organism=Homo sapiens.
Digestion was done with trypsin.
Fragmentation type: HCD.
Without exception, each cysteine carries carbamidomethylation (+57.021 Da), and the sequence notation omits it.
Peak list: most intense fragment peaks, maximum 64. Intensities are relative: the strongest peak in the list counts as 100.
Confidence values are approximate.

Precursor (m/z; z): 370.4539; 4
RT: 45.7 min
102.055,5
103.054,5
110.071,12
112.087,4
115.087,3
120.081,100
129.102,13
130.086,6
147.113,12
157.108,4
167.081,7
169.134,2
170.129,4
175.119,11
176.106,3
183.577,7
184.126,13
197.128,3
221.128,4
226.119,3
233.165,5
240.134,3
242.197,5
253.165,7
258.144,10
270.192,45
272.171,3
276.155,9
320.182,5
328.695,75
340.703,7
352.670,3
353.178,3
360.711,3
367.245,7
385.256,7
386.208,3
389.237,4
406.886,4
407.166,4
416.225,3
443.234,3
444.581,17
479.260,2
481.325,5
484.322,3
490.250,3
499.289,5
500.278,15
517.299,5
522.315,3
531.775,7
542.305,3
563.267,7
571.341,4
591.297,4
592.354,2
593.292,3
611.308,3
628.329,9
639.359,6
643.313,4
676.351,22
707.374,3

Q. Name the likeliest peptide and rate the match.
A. FLRPGHDPVRER (0.99)

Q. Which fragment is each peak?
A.
- Imm-F, 120.081
- y5 2+, 328.695
- y11 3+, 444.581
- Imm-H, 110.071
- y1, 175.119
- y9 2+, 531.775
- y5-NH3, 639.359
- a2, 233.165
- y5-NH3 2+, 320.182
- Imm-E, 102.055
- Imm-R-NH3, 112.087
- y10 3+, 406.886
- int PGHD, 407.166
- y1-H2O, 157.108
- y6 2+, 386.208
- y4-NH3, 542.305
- y3-NH3, 443.234
- int PV, 197.128
- int PV-CO, 169.134
Likely also present: RLPPQQIEK (3+), giving y1 147.113, b2 270.192, y2 276.155, b3 367.245, y3 389.237, y4 517.299, b5 592.354